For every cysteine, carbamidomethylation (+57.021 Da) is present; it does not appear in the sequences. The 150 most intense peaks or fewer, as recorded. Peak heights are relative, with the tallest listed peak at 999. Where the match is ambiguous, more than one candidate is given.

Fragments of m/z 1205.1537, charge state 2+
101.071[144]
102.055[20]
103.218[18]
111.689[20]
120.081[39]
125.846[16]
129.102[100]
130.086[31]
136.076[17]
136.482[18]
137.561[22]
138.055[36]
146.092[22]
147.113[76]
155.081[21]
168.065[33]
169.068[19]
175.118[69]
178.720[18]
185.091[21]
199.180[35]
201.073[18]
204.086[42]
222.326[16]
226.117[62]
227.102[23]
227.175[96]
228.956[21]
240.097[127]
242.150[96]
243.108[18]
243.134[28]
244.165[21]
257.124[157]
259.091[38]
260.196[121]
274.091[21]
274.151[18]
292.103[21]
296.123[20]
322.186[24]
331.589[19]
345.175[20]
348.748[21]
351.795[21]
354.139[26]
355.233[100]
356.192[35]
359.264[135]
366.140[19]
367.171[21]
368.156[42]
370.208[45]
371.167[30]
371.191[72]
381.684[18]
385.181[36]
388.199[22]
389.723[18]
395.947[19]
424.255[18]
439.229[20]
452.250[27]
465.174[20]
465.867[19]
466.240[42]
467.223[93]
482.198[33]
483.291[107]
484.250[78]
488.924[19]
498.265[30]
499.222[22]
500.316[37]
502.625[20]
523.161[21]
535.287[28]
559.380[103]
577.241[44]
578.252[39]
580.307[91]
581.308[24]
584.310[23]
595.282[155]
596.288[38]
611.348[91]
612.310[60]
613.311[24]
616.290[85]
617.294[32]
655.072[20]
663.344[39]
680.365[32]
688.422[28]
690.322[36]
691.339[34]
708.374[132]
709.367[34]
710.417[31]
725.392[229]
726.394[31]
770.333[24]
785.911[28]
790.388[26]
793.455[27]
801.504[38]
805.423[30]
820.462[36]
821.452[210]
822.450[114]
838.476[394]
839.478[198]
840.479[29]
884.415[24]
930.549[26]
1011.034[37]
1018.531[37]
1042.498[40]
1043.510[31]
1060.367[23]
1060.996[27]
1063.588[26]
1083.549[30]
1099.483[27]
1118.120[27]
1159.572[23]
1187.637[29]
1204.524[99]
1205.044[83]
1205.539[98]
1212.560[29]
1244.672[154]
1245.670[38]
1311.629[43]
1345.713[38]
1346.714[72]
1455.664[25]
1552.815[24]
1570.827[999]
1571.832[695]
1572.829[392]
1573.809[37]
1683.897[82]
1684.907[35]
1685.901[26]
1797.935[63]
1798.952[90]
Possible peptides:
1. LLQQQNLPQTGEQELESLVLK isolated at M+1 [probable, 90%]
Modified residues: none | Molecular formula: C105H178N28O36 | Calculated monoisotopic mass: 2407.2959 Da | Share of listed intensity explained: 63% | Protein match: Phosphatidylinositol 3,4,5-trisphosphate 5-phosphatase 2 (INPPL1, O15357) | Location: 247-267 | Order taken from the database: P8-Q9, G11-Q13, S17-L18
Peak identities: y14 = 1570.827, y14 13C = 1571.832, b7 = 838.476, y14 13C2 = 1572.829, b6 = 725.392, b7-17 = 821.452, b7 13C = 839.478, internal QQ = 257.124, y11 = 1244.672, imm(Q) = 101.071, y3 = 359.264, y2 = 260.196, b7-17 13C = 822.450, b4 = 483.291, y5 = 559.380, b3 = 355.233, y1-18 = 129.102, b2 = 227.175, internal LQ = 242.150, b5 = 611.348, y15 = 1683.897, internal QQNL = 484.250, y1 = 147.113, y12 13C = 1346.714, internal QEL = 371.191, internal PQ = 226.117, internal LQQ = 370.208, y7 = 801.504, y12 = 1345.713, y11 13C = 1245.670, y18-18^2 = 1018.531, b7-18 = 820.462, internal QQQ = 385.181, internal QNL = 356.192, a2 = 199.180, y15 13C = 1684.907, b6 13C = 726.394, y1-17 = 130.086, internal QQN = 371.167, internal LQQQ = 498.265, b7 13C2 = 840.479, y14^2 = 785.911, y6 = 688.422, internal EL = 243.134, b9 = 1063.588, y15 13C2 = 1685.901, y8 = 930.549, y14-18 = 1552.815, internal QQQN = 499.222, imm(E) = 102.055, internal QN = 243.108

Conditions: organism=Homo sapiens. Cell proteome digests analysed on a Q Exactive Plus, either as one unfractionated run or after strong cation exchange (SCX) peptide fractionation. Conditions of this sample: method: strong cation exchange fractionation; extract: strong cation exchange peptide fraction; fraction: SCX fraction 4. Proteins were subjected to digestion with trypsin. The data were collected using HCD fragmentation.